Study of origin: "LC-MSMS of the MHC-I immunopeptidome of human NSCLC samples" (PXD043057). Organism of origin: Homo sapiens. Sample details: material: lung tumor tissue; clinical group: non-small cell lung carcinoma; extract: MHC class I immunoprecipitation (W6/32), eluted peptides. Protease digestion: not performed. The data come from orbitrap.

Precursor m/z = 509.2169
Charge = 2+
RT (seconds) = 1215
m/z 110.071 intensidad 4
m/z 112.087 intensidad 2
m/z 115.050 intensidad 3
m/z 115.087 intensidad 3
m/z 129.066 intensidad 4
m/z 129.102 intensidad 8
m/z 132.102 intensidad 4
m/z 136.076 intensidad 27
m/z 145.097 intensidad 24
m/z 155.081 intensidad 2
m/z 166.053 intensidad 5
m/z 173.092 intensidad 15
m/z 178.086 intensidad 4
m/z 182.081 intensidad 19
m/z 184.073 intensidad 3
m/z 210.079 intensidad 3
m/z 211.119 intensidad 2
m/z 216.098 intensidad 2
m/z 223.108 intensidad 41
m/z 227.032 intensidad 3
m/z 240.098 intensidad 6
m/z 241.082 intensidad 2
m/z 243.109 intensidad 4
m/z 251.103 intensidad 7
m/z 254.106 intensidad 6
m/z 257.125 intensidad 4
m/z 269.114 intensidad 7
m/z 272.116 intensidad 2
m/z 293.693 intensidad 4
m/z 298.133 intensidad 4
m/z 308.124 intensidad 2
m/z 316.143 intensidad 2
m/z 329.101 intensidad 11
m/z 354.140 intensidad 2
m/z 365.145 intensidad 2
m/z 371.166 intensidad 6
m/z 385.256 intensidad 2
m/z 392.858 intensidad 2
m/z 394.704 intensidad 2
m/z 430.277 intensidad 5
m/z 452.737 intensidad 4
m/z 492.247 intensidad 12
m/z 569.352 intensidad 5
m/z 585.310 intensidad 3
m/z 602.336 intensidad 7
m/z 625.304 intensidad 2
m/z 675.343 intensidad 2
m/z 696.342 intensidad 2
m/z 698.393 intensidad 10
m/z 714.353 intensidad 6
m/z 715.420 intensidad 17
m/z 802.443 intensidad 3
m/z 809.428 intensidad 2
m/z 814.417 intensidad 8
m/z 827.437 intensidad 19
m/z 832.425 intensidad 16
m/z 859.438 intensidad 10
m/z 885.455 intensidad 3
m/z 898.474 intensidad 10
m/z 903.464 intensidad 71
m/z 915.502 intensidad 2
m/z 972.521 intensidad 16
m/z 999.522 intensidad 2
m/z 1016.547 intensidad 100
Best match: SYGGQQQSY, 80%
Fragment ions:
  136.08 immonium Y
  182.08 y(1)
  223.11 a(2)
  251.10 b(2)
  269.11 y(2)
  308.12 b(3)
  365.15 b(4)
Another precursor seems to contribute: TAEERARAL/2 at m/z 508.78, with y(1) 132.10, b(2) 173.09, y(4) 430.28, y(6) 715.42, b(7) 814.42, b(8) 885.46, y(8) 915.50